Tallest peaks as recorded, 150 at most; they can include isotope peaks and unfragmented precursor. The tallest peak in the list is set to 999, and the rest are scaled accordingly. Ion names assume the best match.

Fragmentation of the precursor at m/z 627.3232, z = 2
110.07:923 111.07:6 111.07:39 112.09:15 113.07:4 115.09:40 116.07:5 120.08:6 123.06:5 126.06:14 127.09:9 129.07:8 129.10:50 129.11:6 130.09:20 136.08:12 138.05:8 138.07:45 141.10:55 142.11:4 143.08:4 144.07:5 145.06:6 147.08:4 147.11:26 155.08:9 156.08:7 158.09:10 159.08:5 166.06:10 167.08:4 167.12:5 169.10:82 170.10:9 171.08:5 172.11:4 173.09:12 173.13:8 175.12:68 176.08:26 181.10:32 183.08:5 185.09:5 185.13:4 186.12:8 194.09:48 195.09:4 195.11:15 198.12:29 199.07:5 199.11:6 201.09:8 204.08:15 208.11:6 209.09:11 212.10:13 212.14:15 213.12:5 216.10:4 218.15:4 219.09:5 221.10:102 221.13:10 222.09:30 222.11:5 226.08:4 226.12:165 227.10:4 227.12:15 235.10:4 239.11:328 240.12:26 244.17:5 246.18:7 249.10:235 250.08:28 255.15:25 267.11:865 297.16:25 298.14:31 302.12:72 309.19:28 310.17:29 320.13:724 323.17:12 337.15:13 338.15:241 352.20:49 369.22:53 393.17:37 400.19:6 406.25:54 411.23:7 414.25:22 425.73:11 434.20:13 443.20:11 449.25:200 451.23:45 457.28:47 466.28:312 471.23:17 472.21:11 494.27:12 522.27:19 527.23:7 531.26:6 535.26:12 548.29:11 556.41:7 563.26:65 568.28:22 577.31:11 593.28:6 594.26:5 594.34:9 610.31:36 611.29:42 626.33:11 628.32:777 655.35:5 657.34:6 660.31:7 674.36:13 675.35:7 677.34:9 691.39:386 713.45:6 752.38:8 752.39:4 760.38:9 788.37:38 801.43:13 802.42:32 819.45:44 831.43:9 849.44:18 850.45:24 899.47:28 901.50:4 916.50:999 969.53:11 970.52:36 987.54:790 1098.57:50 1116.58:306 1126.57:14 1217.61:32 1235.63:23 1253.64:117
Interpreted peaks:
imm(H)	110.07
imm(H) iso1	111.07
imm(R-NH3)	112.09
imm(R)	129.11
AP-CO internal	141.10
AP-CO internal iso1	142.11
y1-NH3	158.09
PP-CO internal	167.12
AP internal	169.10
AP internal iso1	170.10
EA-CO internal	173.09
y1	175.12
EA-H2O internal	183.08
PP internal	195.11
PQ-CO internal	198.12
EA internal	201.09
PQ internal	226.12
PQ internal iso1	227.12
a2	239.11
a2 iso1	240.12
b2-H2O	249.10
y2-NH3	255.15
b2	267.11
APQ internal	297.16
EAP internal	298.14
b3-H2O	320.13
PQP internal	323.17
b3	338.15
y3-NH3	352.20
y3	369.22
y4-NH3	449.25
PQPQ internal	451.23
y4	466.28
y9^2	494.27
b10-H2O^2	531.26
a5	535.26
b5	563.26
y5-NH3	577.31
b6	660.31
y6-NH3	674.36
y6	691.39
b7	788.37
y7-NH3	802.42
y7	819.45
y8-NH3	899.47
y8	916.50
y9-NH3	970.52
y9	987.54
y10-H2O	1098.57
y10	1116.58
prec	1253.64
Assignment: HEAPQPQPPPR
Confidence: confident, 99%
Monoisotopic mass: 1252.6313 Da | Precursor error: +0.5 ppm | Share of listed intensity explained: 77% | Organism: Spodoptera frugiperda | Observed mass: 1252.632 Da

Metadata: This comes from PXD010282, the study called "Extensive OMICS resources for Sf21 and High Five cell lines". Species listed for the study: Spodoptera frugiperda and Trichoplusia ni. Recorded for this sample: strain: Sf21; material: cells; extract: tryptic peptides, high pH reversed-phase prefractionated; method: MaxQuant Andromeda peak list, HCD FTMS. enzyme=trypsin. Fragments with a clear isotope pattern were recalculated as singly charged ions.